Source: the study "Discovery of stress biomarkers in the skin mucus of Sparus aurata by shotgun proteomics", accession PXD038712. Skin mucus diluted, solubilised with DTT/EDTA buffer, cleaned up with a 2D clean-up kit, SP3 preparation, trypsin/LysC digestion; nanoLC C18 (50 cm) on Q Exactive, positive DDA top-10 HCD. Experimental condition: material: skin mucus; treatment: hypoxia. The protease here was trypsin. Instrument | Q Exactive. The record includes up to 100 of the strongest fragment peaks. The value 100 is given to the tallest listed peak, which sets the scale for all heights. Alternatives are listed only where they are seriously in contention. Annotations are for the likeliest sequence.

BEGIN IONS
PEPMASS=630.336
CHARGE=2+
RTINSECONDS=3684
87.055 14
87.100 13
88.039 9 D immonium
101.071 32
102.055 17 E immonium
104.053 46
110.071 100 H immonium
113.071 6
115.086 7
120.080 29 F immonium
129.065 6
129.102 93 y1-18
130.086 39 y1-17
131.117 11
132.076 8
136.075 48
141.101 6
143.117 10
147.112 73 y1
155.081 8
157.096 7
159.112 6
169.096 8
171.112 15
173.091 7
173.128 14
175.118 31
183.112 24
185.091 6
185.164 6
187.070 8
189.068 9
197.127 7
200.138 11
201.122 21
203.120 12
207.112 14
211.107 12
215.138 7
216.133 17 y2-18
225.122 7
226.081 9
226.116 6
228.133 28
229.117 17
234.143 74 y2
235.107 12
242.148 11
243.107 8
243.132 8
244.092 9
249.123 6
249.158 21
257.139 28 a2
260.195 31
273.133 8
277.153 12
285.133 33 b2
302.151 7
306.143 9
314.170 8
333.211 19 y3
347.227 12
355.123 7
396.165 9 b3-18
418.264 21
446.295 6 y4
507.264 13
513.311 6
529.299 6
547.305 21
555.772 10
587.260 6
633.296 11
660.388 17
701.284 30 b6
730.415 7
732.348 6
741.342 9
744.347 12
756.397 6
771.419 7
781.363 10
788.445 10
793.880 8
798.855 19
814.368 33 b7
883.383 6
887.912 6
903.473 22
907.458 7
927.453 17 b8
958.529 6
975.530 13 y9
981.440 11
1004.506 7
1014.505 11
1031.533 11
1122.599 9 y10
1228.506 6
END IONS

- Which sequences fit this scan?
  HFEATDIIVSK
Confidence in the match: 98%

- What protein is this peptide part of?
  Eukaryotic translation initiation factor 5B (eif5b, A0A671U8Y3), residues 1034 to 1044.

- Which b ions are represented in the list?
  b2, b6, b7 and b8.

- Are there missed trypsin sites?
  Zero missed sites.

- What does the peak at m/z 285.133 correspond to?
  For m/z 285.133, the assignment is b2: the first 2 residues (HF), charge 1+.